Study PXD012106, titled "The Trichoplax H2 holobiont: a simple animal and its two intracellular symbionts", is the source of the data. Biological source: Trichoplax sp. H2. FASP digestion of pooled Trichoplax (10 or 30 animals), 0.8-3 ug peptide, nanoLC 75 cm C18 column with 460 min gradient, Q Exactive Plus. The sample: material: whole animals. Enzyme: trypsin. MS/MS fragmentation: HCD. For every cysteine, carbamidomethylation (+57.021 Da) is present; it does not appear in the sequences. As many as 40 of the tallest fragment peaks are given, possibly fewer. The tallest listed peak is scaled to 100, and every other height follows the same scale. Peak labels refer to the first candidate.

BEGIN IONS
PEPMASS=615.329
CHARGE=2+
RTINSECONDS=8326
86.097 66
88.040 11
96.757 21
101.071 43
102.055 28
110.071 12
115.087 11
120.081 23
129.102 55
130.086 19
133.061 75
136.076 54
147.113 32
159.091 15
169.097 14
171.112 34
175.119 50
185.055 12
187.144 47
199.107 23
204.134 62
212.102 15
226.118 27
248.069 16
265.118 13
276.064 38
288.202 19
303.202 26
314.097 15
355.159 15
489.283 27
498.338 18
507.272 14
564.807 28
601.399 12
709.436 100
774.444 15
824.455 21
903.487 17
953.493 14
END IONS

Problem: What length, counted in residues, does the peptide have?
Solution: Residue count: 11.

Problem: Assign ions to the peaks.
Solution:
y1	147.113
y2	204.134
y3	303.202
y4	489.283
y7	774.444
y8	903.487
y10(2+)	564.807
b2	199.107
y1-H2O	129.102
y1-NH3	130.086
y9-H2O(2+)	507.272
a2	171.112
int(PQE)	355.159
Imm-L/I	86.097
Imm-Q	101.071
Imm-E	102.055
Imm-W	159.091

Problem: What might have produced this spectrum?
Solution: TPQETAIWVGK (0.95)

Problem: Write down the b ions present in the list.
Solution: b2.